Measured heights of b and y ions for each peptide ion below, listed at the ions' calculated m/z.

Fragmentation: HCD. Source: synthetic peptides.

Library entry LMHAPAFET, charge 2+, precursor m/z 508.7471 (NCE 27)
120.066;0.886 y1
245.132;0.025 b2
249.108;0.133 y2
275.644;0.007 b5 2+
311.163;0.020 b6 2+
382.191;0.281 b3
384.697;0.090 b7 2+
396.177;0.035 y3
449.218;0.216 b8 2+
453.228;0.688 b4
550.281;0.042 b5
564.266;0.055 y5
621.318;0.659 b6
635.304;0.012 y6
768.386;1.000 b7
772.362;0.018 y7
897.429;0.706 b8
903.403;0.008 y8

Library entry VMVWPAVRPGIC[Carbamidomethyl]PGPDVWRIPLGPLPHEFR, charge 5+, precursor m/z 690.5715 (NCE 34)
175.119;0.094 y1
226.119;0.009 y3 2+
229.119;0.008 y5 3+
231.116;1.000 b2
294.648;0.071 y4 2+
322.187;0.196 y2
330.185;0.305 b3
343.174;0.343 y5 2+
448.243;0.051 y7 2+
451.230;0.070 y3
476.754;0.051 y8 2+
516.264;0.112 b4
572.995;0.022 y14 3+
581.822;0.035 y10 2+
588.289;0.115 y4
643.688;0.081 y16 3+
662.695;0.018 y17 3+
685.342;0.576 y5
695.046;0.158 y18 3+
716.415;0.024 y12 2+
748.390;0.033 y19 3+
798.426;0.037 y6
809.454;0.064 y13 2+
837.442;0.026 y22 3+
858.988;0.129 y14 2+
889.476;0.017 y23 3+
895.478;0.046 y7
916.502;0.059 y15 2+
922.499;0.070 y24 3+
952.500;0.074 y8
965.028;0.220 y16 2+
978.529;0.519 y26 3+
993.539;0.131 y17 2+
1040.555;0.015 y27 3+
1042.065;0.262 y18 2+
1122.081;0.018 y19 2+
1162.637;0.057 y10
1255.660;0.026 y22 2+
1275.721;0.012 y11

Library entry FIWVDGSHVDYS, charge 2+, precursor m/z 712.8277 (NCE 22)
106.050;0.021 y1
261.160;0.457 b2
269.113;0.137 y2
384.140;0.024 y3
447.239;0.289 b3
483.209;0.011 y4
521.261;0.006 b9 2+
546.307;0.116 b4
578.775;0.086 b10 2+
582.751;0.659 y10 2+
620.267;0.031 y5
639.293;0.034 y11 2+
660.306;0.233 b11 2+
661.334;0.051 b5
707.299;0.021 y6
718.356;0.007 b6
764.321;0.148 y7
805.388;0.011 b7
879.348;0.491 y8
942.447;0.028 b8
978.416;0.396 y9
1041.515;0.060 b9
1156.542;0.221 b10
1164.496;1.000 y10
1277.580;0.025 y11
1319.605;0.028 b11

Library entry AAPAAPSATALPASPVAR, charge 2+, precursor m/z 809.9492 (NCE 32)
175.119;0.029 y1
240.134;0.428 b3
311.171;0.312 b4
382.208;0.211 b5
442.277;0.042 y4
529.309;0.012 y5
619.349;0.101 y13 2+
654.867;0.025 y14 2+
690.386;0.016 y15 2+
697.399;0.582 y7
738.912;0.099 y16 2+
809.415;0.105 b10
810.483;0.119 y8
881.520;0.139 y9
982.568;0.173 y10
1053.605;0.058 y11
1140.637;0.069 y12
1237.690;1.000 y13
1308.727;0.068 y14
1379.764;0.035 y15

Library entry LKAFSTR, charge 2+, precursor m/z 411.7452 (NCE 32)
175.119;0.068 y1
242.186;0.057 b2
255.637;0.002 y4 2+
276.167;0.012 y2
313.223;0.028 b3
355.203;0.143 y6 2+
363.199;0.053 y3
510.267;0.216 y4
581.304;1.000 y5
648.372;0.002 b6
709.399;0.083 y6

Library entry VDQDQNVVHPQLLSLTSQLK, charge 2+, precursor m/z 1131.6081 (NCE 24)
388.255;0.083 y3
475.287;0.118 y4
576.335;0.128 y5
682.898;0.087 y12 2+
700.290;0.150 b6
776.451;0.153 y7
799.358;0.230 b7
894.468;0.071 b16 2+
898.427;0.263 b8
903.018;0.486 y16 2+
1002.013;0.088 b18 2+
1024.560;0.410 y18 2+
1035.485;0.964 b9
1227.731;1.000 y11
1364.790;0.509 y12
1463.858;0.161 y13
1486.765;0.114 b13

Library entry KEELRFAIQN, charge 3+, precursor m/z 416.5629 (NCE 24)
133.061;0.601 y1
258.145;0.014 b2
261.119;0.026 y2
328.690;0.016 b5 2+
374.203;0.002 y3
387.187;0.008 b3
402.224;0.033 b6 2+
437.743;0.580 b7 2+
494.285;1.000 b8 2+
500.271;0.003 b4
558.314;0.534 b9 2+
656.373;0.015 b5
803.441;0.003 b6
861.494;0.002 y7
874.478;0.050 b7
987.562;0.053 b8

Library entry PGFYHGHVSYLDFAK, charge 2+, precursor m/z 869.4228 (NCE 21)
147.113;0.303 y1
218.150;0.123 y2
302.150;0.148 b3
365.218;0.725 y3
465.213;0.254 b4
480.245;0.196 y4
602.272;0.645 b5
637.320;0.276 y11 2+
659.294;0.214 b6
687.317;0.268 b12 2+
718.852;0.242 y12 2+
760.852;0.400 b13 2+
792.386;0.157 y13 2+
796.370;1.000 b14 2+
820.896;0.184 y14 2+
843.425;0.325 y7
895.421;0.419 b8
942.493;0.135 y8
982.453;0.159 b9
1079.552;0.211 y9
1136.573;0.807 y10
1258.600;0.157 b11
1273.632;0.338 y11
1373.627;0.519 b12
1520.696;0.138 b13
1591.733;0.142 b14